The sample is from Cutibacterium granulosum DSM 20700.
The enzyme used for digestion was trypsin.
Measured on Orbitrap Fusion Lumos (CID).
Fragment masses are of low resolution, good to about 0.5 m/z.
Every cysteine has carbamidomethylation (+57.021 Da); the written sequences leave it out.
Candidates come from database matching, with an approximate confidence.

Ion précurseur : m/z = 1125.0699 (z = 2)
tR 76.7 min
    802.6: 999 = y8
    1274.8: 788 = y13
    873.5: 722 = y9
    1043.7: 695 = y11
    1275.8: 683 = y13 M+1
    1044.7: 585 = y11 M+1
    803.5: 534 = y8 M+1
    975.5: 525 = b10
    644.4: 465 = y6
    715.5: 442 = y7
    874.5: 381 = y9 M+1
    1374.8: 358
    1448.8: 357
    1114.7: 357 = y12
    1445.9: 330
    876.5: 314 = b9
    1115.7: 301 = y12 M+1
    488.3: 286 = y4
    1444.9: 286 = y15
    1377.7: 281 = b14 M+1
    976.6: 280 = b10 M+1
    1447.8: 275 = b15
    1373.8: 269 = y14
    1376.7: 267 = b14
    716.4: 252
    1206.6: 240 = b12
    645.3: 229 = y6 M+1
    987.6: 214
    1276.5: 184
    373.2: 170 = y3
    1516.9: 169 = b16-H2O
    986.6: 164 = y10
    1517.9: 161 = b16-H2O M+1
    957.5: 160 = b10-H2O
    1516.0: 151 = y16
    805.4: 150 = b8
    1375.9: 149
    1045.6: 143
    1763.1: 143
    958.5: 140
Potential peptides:
1. ASGEFLEAAVCAGLASAGVDVVR - confident, 99%
Chemical formula: C96H157N27O33S
Mass error: +4.2 ppm
Intensity explained: 83%
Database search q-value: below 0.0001
Neutral mass: 2248.125 Da
Order not shown by the fragments: A1-E7, G18-V19, V21-R23